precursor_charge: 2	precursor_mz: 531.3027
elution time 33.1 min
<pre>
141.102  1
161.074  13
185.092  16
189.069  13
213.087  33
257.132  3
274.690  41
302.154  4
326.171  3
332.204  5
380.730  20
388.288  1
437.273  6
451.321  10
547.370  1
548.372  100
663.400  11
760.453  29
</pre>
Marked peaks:
161.074: a2
185.092: internal-PD-28
189.069: b2
213.087: internal-PD
302.154: b3
326.171: internal-LPD
380.730: y4^2+
437.273: y5^2+
451.321: y1
548.372: y2
663.400: y3
760.453: y4
Likeliest peptide: GMLPDPK[TMTpro]
Confidence: 99%
Calculated mass: 1060.5912 Da; Precursor error: -0.3 ppm; Intensity explained: 83%; Cleavages seen: 5 of 6; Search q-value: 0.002

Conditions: The material is from Mus musculus. Recorded for this sample: extract: streptavidin-enriched biotinylated proteins; fraction: fraction 7. Protease: trypsin. Fragmentation by HCD.